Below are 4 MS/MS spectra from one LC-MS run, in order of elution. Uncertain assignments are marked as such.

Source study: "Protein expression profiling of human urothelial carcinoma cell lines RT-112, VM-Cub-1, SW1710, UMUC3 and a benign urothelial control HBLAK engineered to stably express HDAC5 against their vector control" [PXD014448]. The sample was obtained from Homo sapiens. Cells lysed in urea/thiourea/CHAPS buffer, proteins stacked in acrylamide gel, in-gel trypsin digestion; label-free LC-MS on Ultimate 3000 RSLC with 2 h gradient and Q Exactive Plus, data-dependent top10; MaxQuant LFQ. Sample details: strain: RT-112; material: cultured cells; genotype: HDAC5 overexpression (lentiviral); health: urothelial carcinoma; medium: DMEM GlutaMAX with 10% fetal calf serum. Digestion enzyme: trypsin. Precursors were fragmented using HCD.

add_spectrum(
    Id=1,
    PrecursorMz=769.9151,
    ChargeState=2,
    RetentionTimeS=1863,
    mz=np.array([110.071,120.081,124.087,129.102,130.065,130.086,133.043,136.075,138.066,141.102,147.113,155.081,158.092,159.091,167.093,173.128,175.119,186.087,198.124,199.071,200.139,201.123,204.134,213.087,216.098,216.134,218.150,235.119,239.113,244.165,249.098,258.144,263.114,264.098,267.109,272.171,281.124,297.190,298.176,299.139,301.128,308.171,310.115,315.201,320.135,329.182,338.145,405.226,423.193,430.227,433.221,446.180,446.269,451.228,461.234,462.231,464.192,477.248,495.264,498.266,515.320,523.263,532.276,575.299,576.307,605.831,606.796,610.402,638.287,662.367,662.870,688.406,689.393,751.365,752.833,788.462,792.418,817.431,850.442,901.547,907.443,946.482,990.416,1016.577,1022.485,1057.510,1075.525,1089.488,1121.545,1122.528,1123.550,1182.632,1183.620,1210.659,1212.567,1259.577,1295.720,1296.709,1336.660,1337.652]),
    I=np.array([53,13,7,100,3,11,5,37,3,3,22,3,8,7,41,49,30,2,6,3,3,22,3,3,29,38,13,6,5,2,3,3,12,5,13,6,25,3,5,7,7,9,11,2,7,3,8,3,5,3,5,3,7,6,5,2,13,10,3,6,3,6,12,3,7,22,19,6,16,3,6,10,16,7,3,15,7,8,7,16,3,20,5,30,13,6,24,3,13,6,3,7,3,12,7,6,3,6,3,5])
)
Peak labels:
y1: 175.119
y6: 576.307
y7: 689.393
y8: 788.462
y9: 901.547
y10: 1016.577
y11: 1210.659
y11²⁺: 605.831
y12²⁺: 662.367
b2: 216.098
b3: 329.182
b4: 523.263
b5: 638.287
b6: 751.365
b7: 850.442
y1-NH3: 158.092
b2-NH3: 199.071
a4: 495.264
immonium H: 110.071
Possible sequences:
#1 SQIH(cam)DIVLVGGSTR, 90%
Bonds covered: 8 of 13; Observed mass: 1537.816 Da; Stretches of unproven order: S1-Q2, V9-T13

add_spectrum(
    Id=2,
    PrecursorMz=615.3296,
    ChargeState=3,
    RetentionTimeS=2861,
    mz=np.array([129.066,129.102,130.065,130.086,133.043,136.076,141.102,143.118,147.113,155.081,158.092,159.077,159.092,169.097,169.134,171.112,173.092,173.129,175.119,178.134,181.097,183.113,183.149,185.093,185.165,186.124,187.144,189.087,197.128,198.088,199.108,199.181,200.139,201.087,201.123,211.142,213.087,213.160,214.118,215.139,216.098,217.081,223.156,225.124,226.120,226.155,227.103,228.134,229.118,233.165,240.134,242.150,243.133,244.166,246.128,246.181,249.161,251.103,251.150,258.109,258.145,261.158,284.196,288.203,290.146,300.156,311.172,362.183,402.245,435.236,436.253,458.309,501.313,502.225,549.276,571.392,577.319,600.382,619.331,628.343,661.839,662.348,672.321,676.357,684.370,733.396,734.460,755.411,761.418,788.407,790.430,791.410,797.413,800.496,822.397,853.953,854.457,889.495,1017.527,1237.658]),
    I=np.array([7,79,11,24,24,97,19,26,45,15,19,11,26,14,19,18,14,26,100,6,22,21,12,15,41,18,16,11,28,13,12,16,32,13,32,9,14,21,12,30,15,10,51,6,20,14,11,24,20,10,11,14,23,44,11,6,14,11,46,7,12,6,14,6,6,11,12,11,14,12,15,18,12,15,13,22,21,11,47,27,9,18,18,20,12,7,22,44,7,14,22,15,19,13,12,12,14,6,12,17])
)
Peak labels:
y1: 175.119
y2: 288.203
y10: 1237.658
y10²⁺: 619.331
y11²⁺: 676.357
y13²⁺: 797.413
y14²⁺: 853.953
b2: 251.150
y1-NH3: 158.092
y3-H2O²⁺: 186.124
y13-H2O²⁺: 788.407
b3-H2O: 362.183
a2: 223.156
y14²⁺+i: 854.457
Possible sequences:
#1 HLEINPDH(cam)SIIETLR, 35%
Observed mass: 1842.967 Da

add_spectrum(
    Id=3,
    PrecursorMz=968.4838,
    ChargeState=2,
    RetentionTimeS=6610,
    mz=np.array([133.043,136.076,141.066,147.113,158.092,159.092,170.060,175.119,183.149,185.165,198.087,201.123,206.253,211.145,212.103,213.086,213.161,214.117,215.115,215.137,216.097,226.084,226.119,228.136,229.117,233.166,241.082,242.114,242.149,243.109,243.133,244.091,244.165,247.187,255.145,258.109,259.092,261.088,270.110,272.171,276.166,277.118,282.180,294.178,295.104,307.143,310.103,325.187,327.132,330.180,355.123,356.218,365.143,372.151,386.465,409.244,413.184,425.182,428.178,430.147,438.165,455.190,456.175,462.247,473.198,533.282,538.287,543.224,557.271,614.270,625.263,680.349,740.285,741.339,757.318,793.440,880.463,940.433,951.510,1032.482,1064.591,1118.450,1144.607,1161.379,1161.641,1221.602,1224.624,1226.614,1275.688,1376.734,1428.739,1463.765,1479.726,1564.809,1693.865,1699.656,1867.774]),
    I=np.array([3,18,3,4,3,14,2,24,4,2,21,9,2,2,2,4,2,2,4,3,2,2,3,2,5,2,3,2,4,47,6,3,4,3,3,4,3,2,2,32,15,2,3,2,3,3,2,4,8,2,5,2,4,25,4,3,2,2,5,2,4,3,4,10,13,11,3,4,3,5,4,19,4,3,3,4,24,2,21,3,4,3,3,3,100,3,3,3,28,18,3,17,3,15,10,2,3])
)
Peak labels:
y1: 175.119
y2: 276.166
y3: 462.247
y4: 533.282
y5: 680.349
y6: 793.440
y7: 880.463
y8: 951.510
y9: 1064.591
y10: 1161.641
y11: 1275.688
y12: 1376.734
y13: 1463.765
y14: 1564.809
y15: 1693.865
b2: 243.109
b3: 372.151
b4: 473.198
y1-NH3: 158.092
y10-NH3: 1144.607
b2-NH3: 226.084
b3-NH3: 355.123
b4-H2O: 455.190
b4-NH3: 456.175
b7-H2O: 757.318
a2: 215.115
internal PI-CO: 183.149
internal TN-H2O: 198.087
internal SI: 201.123
internal PI: 211.145
internal NP: 212.103
internal TN: 216.097
internal QE: 258.109
internal PIA: 282.180
internal NPI: 325.187
immonium W: 159.092
Possible sequences:
#1 (cam)-GQETSTNPIASIFAWTR, 70%
Observed mass: 1934.953 Da

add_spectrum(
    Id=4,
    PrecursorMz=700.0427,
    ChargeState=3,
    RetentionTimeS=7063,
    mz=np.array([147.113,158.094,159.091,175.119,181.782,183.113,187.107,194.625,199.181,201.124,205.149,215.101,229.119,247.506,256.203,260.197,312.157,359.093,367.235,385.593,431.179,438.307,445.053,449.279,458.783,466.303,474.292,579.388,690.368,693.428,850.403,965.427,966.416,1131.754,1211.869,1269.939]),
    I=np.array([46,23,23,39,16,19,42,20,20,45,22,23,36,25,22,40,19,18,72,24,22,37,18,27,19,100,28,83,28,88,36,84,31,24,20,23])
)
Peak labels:
y1: 147.113
y2: 260.197
y4: 474.292
y6: 690.368
y7: 850.403
y8: 965.427
b3: 367.235
b4: 466.303
b5: 579.388
b7: 693.428
a4: 438.307
internal DV-CO: 187.107
internal LD-CO: 201.124
internal DV: 215.101
internal LD: 229.119
internal SEDV: 431.179
Possible sequences:
#1 (cam)-LPVVIGGLLDVDC(cam)SEDVIK, 75%
Observed mass: 2097.106 Da